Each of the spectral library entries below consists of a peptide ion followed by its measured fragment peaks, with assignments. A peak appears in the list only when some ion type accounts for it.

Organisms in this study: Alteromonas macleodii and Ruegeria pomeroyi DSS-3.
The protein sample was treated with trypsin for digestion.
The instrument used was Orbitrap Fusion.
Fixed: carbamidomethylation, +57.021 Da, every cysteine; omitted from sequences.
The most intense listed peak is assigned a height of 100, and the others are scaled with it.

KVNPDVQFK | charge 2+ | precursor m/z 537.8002
(185.092,9) "internal PD-CO"
(200.175,11) "a2"
(210.160,26) "b2-H2O"
(211.144,20) "b2-NH3"
(212.103,22) "internal NP"
(213.087,36) "internal PD"
(214.118,9) "internal VN"
(228.134,13) "internal VQ"
(228.170,18) "b2"
(276.169,8) "y2-H2O"
(294.181,63) "y2"
(312.155,28) "internal PDV"
(324.202,20) "b3-H2O"
(325.184,23) "b3-NH3"
(327.130,12) "internal NPD"
(342.215,18) "b3"
(343.159,6) "internal DVQ"
(367.197,10) "y6^2+"
(404.230,24) "y3-H2O"
(405.212,32) "y3-NH3"
(422.242,32) "y3"
(426.198,29) "internal VNPD"
(440.213,41) "internal PDVQ"
(521.308,48) "y4"
(529.289,9) "prec-NH3^2+"
(554.287,21) "b5"
(587.282,13) "internal PDVQF"
(636.335,18) "y5"
(653.362,17) "b6"
(733.387,100) "y6"
(764.394,8) "b7-NH3"
(781.422,14) "b7"
(830.407,14) "y7-NH3"
(847.429,82) "y7"
(946.498,36) "y8"
Confidence: 99%

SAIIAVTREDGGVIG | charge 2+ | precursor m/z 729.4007
(159.076,33) "b2"
(189.123,48) "y2"
(272.160,65) "b3"
(385.244,11) "b4"
(456.283,12) "b5"
(885.446,12) "y9-H2O"
(903.455,26) "y9"
(1002.522,32) "y10"
(1056.567,20) "b10"
(1073.558,54) "y11"
(1170.611,78) "b12"
(1186.638,21) "y12"
(1241.683,69) "a13"
(1269.679,100) "b13"
Confidence: 99%